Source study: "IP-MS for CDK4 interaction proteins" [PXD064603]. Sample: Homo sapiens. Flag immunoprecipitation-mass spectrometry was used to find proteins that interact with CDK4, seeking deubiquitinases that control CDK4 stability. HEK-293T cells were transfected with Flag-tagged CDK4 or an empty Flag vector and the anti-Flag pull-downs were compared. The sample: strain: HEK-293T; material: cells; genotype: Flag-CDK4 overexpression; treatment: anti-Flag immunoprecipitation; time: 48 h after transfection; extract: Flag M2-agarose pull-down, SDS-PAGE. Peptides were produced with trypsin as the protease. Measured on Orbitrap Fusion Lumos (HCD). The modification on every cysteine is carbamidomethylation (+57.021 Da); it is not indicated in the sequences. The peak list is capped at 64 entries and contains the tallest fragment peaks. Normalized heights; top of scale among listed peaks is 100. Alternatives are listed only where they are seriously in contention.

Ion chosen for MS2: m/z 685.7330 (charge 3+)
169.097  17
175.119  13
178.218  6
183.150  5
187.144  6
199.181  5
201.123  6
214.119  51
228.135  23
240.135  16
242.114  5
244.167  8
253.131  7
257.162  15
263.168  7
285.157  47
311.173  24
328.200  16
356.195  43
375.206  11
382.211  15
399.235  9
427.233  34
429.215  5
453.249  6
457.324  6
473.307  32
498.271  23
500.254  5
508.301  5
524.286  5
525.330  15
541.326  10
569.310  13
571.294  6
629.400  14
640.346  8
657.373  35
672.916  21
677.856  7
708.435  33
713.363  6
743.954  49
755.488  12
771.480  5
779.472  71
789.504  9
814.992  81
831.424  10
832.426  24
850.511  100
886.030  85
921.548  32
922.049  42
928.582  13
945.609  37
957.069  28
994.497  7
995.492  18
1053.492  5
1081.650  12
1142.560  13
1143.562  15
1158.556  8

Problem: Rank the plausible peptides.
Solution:
- AAAAAAAAAASGAAIPPLIPPRR - 0.99

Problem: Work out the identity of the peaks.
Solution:
175.12 y1
214.12 b3
257.16 a4
263.17 y4++
285.16 b4
328.20 a5
356.20 b5
427.23 b6
473.31 y8++
498.27 b7
508.30 y4-NH3
525.33 y4
569.31 b8
629.40 y12++
640.35 b9
672.92 y13++
708.44 y14++
743.95 y15++
779.47 y16++
814.99 y17++
850.51 y18++
886.03 y19++
921.55 y20++
922.05 y20++ iso1
928.58 y8-NH3
945.61 y8
957.07 y21++

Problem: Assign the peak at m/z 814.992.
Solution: Ion: y17++. m/z: 814.992. Corresponds to the last 17 residues (AAAASGAAIPPLIPPRR), charge 2+.

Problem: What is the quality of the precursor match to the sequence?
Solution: From the calculated m/z, 685.7322, an error of +1.1 ppm follows.

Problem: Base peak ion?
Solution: The peak at m/z 850.511 belongs to y18++, i.e. the last 18 residues (AAAAASGAAIPPLIPPRR), charge 2+.

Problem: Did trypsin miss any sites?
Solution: The count is 1, after R22.